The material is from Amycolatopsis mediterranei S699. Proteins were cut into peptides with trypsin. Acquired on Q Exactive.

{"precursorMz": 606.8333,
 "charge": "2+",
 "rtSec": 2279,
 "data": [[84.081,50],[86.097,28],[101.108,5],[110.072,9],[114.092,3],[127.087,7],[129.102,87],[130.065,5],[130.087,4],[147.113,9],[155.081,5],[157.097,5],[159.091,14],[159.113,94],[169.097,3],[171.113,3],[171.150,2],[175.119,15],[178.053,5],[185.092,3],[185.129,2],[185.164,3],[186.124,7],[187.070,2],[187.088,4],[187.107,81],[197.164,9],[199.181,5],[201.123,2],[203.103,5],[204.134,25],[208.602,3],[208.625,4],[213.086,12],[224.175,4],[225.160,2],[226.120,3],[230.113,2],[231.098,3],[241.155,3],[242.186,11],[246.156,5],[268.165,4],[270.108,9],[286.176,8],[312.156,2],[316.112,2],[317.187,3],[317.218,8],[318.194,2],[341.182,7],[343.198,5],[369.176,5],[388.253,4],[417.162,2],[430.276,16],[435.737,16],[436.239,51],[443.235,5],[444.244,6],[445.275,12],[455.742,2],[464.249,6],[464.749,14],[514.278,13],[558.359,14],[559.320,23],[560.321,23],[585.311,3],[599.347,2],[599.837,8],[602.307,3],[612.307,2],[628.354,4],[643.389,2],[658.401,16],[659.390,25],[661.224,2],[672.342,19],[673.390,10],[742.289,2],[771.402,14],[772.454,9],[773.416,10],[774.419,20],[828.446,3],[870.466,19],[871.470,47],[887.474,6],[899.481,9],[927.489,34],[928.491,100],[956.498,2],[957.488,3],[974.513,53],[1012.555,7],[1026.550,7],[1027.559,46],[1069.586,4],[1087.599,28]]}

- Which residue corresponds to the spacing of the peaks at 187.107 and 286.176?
  A residue mass of 99.068, that of valine (V), matches the observed gap of 99.069.

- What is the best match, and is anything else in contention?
  - SVVGPDVELAAR, probability 99%

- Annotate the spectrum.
  86.097  imm L/I
159.113  a2
169.097  b2-H2O
175.119  y1
187.107  b2
246.156  y2
268.165  b3-H2O
270.108  internal-GPD
286.176  b3
312.156  internal-PDV
343.198  b4
369.176  internal-VGPD
430.276  y4
435.737  y8^2
464.249  y9^2
559.320  y5
773.416  y7
870.466  y8
927.489  y9
1026.550  y10

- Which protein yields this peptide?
  Luciferase family protein (RAM_13665, A0A9R0NV69), residues 191 to 202.

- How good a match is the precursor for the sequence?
  With a calculated m/z of 606.8328, the error comes to +0.9 ppm.

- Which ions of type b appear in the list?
  b2, b3 and b4.